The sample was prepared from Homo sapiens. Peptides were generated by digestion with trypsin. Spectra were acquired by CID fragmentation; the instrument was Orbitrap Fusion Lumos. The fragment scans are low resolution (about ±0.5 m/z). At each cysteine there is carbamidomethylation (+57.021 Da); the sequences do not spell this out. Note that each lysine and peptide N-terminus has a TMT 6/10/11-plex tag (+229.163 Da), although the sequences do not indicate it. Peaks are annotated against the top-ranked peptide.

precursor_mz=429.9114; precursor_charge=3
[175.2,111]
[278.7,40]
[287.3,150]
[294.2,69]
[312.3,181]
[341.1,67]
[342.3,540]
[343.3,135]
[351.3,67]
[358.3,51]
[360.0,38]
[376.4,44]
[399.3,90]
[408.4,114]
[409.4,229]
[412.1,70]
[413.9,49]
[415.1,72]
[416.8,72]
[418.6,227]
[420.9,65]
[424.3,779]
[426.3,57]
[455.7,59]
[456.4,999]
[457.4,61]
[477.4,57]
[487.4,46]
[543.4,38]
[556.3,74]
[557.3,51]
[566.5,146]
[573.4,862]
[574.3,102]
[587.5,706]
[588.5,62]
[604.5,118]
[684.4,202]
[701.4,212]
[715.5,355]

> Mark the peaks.
175.2	y(1) +R
312.3	y(2) +H
426.3	y(3) +N
573.4	y(4) +F
287.3	y(4)^2
701.4	y(5) +Q
351.3	y(5)^2
416.8	y(6)^2 +M
456.4	b(2) +LL
587.5	b(3) +M
715.5	b(4) +Q
358.3	b(4)^2
409.4	y(3)-NH3
684.4	y(5)-NH3
424.3	p-H2O^3
457.4	b(2) iso1
574.3	y(4) iso1
588.5	b(3) iso1

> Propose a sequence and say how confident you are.
LLMQFNHR
Conf.: secure, 99%
Other candidates: none close

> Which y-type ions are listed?
y1, y2, y3, y4, y5 and y6.

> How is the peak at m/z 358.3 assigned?
That's b(4)^2 at m/z 358.3, in other words the first 4 residues (LLMQ), charge 2+.